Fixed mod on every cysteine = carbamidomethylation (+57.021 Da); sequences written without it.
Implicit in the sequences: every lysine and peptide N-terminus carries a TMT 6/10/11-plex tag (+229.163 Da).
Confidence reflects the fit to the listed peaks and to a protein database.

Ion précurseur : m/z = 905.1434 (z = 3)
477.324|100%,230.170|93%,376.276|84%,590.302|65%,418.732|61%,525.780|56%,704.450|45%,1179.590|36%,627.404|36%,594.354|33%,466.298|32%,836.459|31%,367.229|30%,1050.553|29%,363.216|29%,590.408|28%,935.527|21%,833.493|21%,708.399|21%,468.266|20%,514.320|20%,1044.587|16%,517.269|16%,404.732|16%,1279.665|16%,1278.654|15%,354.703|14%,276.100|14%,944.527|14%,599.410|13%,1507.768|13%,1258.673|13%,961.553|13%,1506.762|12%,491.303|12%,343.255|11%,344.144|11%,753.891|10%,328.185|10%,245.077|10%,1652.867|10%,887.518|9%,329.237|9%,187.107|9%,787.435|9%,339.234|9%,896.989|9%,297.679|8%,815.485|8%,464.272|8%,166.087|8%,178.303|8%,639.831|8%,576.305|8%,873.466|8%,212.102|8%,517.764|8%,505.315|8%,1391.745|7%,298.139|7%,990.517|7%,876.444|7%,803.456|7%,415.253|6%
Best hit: HVQNQVDEVIDVM[Oxidation]QENITK
Est. probability: 99%
Chemical formula: C110[13C]8H195N29[15N]2O39S; Calculated monoisotopic mass: 2712.4158 Da; Precursor error: -2.7 ppm; Observed mass: 2712.408 Da
Peak annotations:
230.170  whole tag
245.077  internal DE
276.100  internal M[Oxidation]Q
297.679  b3++
328.185  internal VID
339.234  a1+
344.144  internal VDE
354.703  b4++
367.229  b1+
376.276  y1+
418.732  b5++
466.298  b2+
468.266  b6++
477.324  y2+
517.269  b7-NH3++
525.780  b7++
590.302  b8++
590.408  y3+
594.354  b3+
639.831  b9++
704.450  y4+
708.399  b4+
753.891  b11++
815.485  y5-H2O+
833.493  y5+
836.459  b5+
935.527  b6+
944.527  y6-NH3+
961.553  y6+
1044.587  y7-CH4SO+
1050.553  b7+
1179.590  b8+
1278.654  b9+
1279.665  b9+ isotope
1391.745  b10+
1506.762  b11+
1507.768  b11+ isotope

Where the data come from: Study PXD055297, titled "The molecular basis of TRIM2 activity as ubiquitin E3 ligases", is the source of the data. Species in the dataset: Homo sapiens and Mus musculus. Sample details: method: TMT isobaric labelling, high pH reversed-phase fractionation, nanoLC-MS/MS DDA; fraction: fraction 11. The proteins were cleaved with trypsin. Fragmentation type: HCD.